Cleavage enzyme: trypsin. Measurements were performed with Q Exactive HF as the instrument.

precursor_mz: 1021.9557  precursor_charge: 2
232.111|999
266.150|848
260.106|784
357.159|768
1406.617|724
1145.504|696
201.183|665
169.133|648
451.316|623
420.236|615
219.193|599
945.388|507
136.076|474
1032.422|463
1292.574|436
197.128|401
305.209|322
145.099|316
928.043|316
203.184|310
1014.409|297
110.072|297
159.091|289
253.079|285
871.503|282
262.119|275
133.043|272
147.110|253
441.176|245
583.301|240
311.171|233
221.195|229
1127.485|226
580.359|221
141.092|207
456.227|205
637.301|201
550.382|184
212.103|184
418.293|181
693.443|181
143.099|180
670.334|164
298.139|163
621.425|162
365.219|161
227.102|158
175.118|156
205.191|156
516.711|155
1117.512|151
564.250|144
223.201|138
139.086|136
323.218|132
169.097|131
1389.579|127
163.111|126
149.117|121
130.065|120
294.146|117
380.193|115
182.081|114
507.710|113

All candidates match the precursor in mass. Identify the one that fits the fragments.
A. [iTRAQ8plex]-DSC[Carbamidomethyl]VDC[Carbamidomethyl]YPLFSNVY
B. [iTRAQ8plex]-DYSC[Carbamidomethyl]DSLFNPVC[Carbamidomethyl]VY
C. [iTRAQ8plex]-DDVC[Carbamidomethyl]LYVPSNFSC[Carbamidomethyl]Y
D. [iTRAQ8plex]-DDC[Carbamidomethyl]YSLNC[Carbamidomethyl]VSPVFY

B
b and y ion matches: 2 for A, 11 for B, 2 for C and 3 for D.

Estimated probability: 0.99
Explained peaks: int(PVC[Carbamidomethyl]) = 357.159, b9 = 1406.617, b7 = 1145.504, b1 = 420.236, b5 = 945.388, Y immonium = 136.076, b6 = 1032.422, b8 = 1292.574, b6-H2O = 1014.409, C(cam) immonium = 133.043, y3 = 441.176, b2 = 583.301, int(NPV) = 311.171, b7-H2O = 1127.485, int(PVC[Carbamidomethyl]V) = 456.227, y5 = 637.301, b3 = 670.334, a7 = 1117.512, b9-NH3 = 1389.579, y1 = 182.081